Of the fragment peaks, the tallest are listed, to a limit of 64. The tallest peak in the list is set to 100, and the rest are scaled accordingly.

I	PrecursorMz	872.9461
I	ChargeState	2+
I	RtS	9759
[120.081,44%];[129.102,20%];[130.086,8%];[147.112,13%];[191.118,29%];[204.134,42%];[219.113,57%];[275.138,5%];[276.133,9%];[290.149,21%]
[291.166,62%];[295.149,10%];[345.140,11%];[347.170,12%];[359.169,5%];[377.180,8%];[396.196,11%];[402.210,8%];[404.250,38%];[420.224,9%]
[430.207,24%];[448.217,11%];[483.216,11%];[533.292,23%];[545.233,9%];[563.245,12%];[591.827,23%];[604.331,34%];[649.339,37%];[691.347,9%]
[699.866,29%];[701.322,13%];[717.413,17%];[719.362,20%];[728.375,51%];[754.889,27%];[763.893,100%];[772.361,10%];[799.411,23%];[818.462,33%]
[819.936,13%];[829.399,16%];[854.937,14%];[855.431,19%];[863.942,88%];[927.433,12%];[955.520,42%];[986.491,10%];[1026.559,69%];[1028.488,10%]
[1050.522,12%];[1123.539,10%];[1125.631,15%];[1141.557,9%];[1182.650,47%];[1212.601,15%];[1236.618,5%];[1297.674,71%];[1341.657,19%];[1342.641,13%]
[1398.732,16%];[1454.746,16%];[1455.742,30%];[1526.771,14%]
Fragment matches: y1 = 147.112 | y2 = 204.134 | y3 = 291.166 | y4 = 404.250 | y11 = 1125.631 | y12 = 1182.650 | y12²⁺ = 591.827 | y13 = 1297.674 | y13²⁺ = 649.339 | y14 = 1398.732 | y14²⁺ = 699.866 | y15 = 1455.742 | y15²⁺ = 728.375 | y16 = 1526.771 | y16²⁺ = 763.893 | y17²⁺ = 799.411 | b2 = 219.113 | b3 = 290.149 | b4 = 347.170 | b5 = 448.217 | b6 = 563.245 | y1-H2O = 129.102 | y1-NH3 = 130.086 | y14-NH3²⁺ = 691.347 | y16-H2O²⁺ = 754.889 | b5-H2O = 430.207 | b6-H2O = 545.233 | a2 = 191.118 | a5 = 420.224 | precursor-H2O²⁺ = 863.942 | int. AGTN[Deamidated] = 345.140 | immonium F = 120.081
Top candidate: FAAGTN[Deamidated]GIAHTLADLSGK - 99%
PTMs: deamidation on N6
Elemental formula: C76H121N21O26
Monoisotopic mass: 1743.8792 Da
Mass error: -0.9 ppm
Neutral mass: 1743.878 Da

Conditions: Proteolysis: trypsin. Instrument used: Q Exactive. Fragmentation used: HCD.